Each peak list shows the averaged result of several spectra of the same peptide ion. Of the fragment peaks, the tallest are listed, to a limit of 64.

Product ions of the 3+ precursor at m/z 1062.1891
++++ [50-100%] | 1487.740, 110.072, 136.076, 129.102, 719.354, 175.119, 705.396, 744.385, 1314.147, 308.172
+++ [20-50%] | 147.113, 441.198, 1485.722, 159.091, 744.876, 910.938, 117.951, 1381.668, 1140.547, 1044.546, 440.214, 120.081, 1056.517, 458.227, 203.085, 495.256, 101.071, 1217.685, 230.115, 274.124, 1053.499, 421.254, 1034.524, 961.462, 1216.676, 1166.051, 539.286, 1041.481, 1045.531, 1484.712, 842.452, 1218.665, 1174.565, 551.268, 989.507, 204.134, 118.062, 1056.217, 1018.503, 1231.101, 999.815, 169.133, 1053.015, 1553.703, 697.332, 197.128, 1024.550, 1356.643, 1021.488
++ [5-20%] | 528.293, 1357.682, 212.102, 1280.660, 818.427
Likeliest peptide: QTLDVPSIHF[+0.9840]DSAWVPYTHFHPIYQGK
Match confidence: probable
Elemental formula: C151H210N36O41; Matched intensity: 48%; Cleavages seen: 10 of 26; Taxon: Escherichia coli
Marked peaks:
- y12, 1487.740
- H immonium, 110.072
- Y immonium, 136.076
- y1-H2O, 129.102
- y6, 705.396
- y12++, 744.385
- y1, 147.113
- b4-NH3, 441.198
- W immonium, 159.091
- y12++ iso1, 744.876
- b4-H2O, 440.214
- F immonium, 120.081
- parent-NH3+++, 1056.517
- b4, 458.227
- y4, 495.256
- a1, 101.071
- b2, 230.115
- y19++, 1166.051
- b5-H2O, 539.286
- y7, 842.452
- y8, 989.507
- y2, 204.134
- VP-CO internal, 169.133
- VP internal, 197.128
- b18-NH3++, 1021.488
- b2-H2O, 212.102

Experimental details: Material from Escherichia coli was analysed. Method used for fragmentation: HCD.